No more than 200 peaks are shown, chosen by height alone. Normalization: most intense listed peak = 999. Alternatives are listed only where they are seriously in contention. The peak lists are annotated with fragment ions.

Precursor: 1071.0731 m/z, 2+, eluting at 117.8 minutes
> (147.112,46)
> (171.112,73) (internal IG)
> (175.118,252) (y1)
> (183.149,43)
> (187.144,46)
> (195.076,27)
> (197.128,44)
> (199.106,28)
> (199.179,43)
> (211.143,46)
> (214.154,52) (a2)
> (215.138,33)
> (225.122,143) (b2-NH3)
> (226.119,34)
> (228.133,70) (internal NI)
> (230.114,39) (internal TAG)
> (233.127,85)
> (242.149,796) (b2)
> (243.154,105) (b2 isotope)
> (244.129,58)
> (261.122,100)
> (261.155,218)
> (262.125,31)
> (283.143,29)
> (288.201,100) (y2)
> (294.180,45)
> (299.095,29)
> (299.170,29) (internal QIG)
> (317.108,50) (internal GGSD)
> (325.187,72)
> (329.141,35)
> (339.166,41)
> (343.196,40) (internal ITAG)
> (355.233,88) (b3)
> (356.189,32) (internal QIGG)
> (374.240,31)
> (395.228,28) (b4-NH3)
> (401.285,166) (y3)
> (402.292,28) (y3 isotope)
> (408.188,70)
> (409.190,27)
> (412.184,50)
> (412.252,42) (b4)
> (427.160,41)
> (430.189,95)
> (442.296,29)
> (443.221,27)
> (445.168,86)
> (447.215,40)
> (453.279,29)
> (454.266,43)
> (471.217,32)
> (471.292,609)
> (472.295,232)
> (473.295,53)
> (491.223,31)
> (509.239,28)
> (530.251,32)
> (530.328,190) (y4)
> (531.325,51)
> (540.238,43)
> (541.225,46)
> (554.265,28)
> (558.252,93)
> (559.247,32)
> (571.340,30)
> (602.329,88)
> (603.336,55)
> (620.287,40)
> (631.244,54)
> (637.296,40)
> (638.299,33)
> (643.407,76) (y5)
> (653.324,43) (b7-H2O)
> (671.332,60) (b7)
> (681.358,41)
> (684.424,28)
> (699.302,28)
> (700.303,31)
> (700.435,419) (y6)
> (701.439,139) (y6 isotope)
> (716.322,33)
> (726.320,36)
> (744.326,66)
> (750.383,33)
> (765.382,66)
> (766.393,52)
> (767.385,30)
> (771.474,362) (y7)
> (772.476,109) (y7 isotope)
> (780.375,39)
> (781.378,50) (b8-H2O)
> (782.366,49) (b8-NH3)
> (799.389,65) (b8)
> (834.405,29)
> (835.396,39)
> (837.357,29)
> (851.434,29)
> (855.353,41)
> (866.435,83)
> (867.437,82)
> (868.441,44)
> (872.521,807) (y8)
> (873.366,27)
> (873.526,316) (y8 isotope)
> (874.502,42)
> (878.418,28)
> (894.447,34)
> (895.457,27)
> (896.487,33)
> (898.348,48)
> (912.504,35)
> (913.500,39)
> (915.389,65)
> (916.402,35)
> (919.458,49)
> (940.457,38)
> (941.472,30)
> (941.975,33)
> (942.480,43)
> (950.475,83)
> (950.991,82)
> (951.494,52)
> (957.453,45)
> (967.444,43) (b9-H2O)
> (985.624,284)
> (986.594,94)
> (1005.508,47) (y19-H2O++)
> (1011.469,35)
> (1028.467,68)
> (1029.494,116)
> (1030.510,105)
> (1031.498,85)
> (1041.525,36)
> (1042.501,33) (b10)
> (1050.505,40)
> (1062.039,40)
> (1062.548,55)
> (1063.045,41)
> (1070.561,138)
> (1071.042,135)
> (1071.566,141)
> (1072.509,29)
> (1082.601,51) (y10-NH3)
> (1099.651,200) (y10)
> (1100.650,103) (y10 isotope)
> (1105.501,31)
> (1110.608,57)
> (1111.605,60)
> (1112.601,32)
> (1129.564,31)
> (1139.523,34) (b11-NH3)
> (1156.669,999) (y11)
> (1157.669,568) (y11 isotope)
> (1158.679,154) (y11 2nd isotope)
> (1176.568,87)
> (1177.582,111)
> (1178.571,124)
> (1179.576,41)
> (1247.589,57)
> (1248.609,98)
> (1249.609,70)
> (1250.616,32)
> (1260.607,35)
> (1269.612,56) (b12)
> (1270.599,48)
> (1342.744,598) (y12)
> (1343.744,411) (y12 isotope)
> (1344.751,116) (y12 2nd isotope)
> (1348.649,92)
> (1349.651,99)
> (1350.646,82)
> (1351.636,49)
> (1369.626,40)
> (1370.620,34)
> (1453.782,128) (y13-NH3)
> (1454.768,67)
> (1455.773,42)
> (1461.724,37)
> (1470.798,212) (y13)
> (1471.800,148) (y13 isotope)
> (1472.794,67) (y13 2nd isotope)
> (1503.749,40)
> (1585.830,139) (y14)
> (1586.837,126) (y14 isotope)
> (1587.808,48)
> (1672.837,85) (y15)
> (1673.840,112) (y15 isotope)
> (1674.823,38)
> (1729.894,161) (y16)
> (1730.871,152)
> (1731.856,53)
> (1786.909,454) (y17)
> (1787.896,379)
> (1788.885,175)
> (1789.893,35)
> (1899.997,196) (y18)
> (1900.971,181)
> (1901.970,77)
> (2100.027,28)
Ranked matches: {"LQIGGSDQWGNITAGLELIR": "99%"}
Mods: none
Formula: C94H153N27O30
Calculated monoisotopic mass: 2140.1277 Da
Intensity explained: 52%
Bond coverage: 17 of 19
Protein match: Tyrosine--tRNA ligase (tyrS, A0ABM5LZV2)
Residues: 189-208
Species: Bacillus atrophaeus
Measured neutral mass: 2140.132 Da
Looks chimeric with: TLKVELNNPTPYFTQLTAFYTYMPINK, 3+, precursor 1069.89. Ions: y1 147.112, b2 215.138, y2 261.155, y3 374.240, y4 471.292, b5 571.340, y5 602.329, b6 684.424, y7 866.435, b10 1110.608, y9 1176.568, y11 1348.649

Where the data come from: Material from Bacillus atrophaeus ATCC 9372 was analysed. Recorded for this sample: strain: ATCC 9372; material: spores; extract: SDS-PAGE single band, trypsin digest. Digest: trypsin. Measured on Q Exactive HF.